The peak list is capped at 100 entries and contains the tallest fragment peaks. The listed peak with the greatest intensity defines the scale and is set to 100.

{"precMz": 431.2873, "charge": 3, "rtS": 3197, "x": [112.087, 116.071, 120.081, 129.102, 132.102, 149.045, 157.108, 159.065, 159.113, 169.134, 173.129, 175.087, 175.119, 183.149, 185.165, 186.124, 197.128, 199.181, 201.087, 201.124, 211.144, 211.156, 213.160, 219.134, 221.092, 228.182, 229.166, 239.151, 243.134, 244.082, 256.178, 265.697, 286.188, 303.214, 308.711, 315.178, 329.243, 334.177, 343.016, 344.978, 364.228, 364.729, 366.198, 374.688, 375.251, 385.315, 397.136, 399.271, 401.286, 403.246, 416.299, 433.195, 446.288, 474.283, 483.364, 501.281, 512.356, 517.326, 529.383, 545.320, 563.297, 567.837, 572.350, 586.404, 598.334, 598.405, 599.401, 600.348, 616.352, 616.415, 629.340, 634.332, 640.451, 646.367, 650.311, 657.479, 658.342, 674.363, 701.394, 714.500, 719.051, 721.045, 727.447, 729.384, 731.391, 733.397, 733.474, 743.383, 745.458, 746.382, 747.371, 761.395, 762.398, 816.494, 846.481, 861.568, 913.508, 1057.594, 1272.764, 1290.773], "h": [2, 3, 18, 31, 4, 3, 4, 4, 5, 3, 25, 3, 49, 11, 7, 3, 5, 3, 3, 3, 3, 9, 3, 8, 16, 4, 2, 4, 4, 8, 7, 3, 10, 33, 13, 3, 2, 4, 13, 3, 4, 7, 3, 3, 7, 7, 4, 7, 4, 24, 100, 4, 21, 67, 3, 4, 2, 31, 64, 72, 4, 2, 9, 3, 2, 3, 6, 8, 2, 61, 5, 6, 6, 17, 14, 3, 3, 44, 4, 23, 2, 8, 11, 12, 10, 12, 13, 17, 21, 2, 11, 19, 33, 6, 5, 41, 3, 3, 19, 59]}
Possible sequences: {"PVPVLLGSLLKR": "98%"}
Mods: none
Mass error: +1.0 ppm
Matched intensity: 29%
Bonds covered: 6 of 11
From protein: NACHT, LRR and PYD domains-containing protein 7 (NLRP7, Q8WX94)
Protein positions: 278-289
Protein's organism: Homo sapiens
Precursor neutral mass: 1290.840 Da
Residues the ladder does not order: P1-V2, P3-G7
Peak assignments: 416.299: y3, 529.383: y4, 616.415: y5, 175.119: y1, 303.214: y2, 745.458: b8-H2O, 308.711: y5^2, 286.188: y2-NH3, 399.271: y3-NH3, 197.128: b2, 157.108: y1-H2O, 169.134: a2, 598.405: y5-H2O, 112.087: imm. R-NH3, 512.356: y4-NH3

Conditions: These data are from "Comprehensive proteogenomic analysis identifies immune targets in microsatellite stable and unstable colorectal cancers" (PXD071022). Sample: Homo sapiens. Sample conditions: material: primary tumor tissue (colon); clinical group: colorectal adenocarcinoma; extract: HLA class I peptides (W6/32 immunoprecipitation). Digestion enzyme: none used. These spectra were measured on Orbitrap Ascend.